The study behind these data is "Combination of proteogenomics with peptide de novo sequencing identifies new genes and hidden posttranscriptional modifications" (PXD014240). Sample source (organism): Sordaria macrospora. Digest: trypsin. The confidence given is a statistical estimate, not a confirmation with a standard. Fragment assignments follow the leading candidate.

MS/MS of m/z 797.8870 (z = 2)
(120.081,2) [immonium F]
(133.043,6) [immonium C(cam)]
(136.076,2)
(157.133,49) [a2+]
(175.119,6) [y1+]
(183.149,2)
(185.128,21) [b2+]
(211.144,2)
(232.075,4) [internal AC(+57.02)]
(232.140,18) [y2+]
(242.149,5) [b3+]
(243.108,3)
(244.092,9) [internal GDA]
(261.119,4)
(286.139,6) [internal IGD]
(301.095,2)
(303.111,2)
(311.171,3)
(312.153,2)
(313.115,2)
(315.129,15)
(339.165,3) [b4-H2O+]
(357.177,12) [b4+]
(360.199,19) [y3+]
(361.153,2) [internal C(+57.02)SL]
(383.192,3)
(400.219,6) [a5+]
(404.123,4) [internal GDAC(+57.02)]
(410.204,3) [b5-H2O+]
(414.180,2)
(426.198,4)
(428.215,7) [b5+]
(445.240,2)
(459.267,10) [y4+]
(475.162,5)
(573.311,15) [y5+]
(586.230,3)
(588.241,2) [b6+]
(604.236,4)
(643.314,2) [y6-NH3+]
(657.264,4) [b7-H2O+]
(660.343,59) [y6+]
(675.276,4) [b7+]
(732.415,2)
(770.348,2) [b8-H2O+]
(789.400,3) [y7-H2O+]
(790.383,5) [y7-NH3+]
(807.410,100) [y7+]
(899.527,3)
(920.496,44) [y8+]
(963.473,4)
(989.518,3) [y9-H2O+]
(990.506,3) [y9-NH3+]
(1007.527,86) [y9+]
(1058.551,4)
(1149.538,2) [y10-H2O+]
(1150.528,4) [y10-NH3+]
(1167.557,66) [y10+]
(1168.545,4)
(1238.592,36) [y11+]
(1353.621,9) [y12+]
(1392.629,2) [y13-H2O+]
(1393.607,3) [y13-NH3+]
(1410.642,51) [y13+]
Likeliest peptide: AIGDAC(+57.02)SLFSNVQGR [99%]
Modified residues: carbamidomethylation on C6 | Molecular formula: C66H107N21O23S | Calculated mass: 1593.7569 Da | Matched intensity: 90% | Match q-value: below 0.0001 | Protein: Uncharacterized protein (SMACR_08610, A0A8S8ZIB3) | Residues: 819-833 | Organism: Sordaria macrospora | Neutral mass: 1593.759 Da